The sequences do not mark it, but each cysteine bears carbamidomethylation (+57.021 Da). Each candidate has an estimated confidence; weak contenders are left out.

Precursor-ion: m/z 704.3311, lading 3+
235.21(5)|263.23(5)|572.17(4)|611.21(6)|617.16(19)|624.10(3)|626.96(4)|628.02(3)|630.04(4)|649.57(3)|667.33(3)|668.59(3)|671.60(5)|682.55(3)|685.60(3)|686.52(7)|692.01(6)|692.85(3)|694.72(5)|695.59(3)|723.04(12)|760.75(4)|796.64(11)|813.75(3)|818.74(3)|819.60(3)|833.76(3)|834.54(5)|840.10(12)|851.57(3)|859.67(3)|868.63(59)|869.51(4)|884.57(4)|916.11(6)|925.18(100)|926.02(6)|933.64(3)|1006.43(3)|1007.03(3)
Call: VYIGSFWDNPLHFDMNR - 99%
Formula: C98H135N25O26S
Mass error: -0.8 ppm
Backbone bonds with an ion: 8 of 16
Protein: EH domain-containing protein 1 (CGI_10005813, K1PWB9)
Position in protein: 252-268
Taxon: Magallana gigas
Fragment annotation:
925.18  y15++
868.63  y14++
617.16  y15+++
840.10  y13++
723.04  y11++
796.64  y12++
235.21  a2
263.23  b2
630.04  y10++
572.17  y9++
1006.43  y16++
667.33  b6

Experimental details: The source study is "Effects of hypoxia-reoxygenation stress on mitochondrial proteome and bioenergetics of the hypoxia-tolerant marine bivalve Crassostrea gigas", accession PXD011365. The sample material stems from Magallana gigas. Sample conditions: material: gill mitochondria; extract: phosphoprotein-enriched mitochondrial proteins. The proteins were cleaved with trypsin. Ion dissociation was performed by CID. Low-resolution MS/MS; allow 0.5 m/z on fragment masses.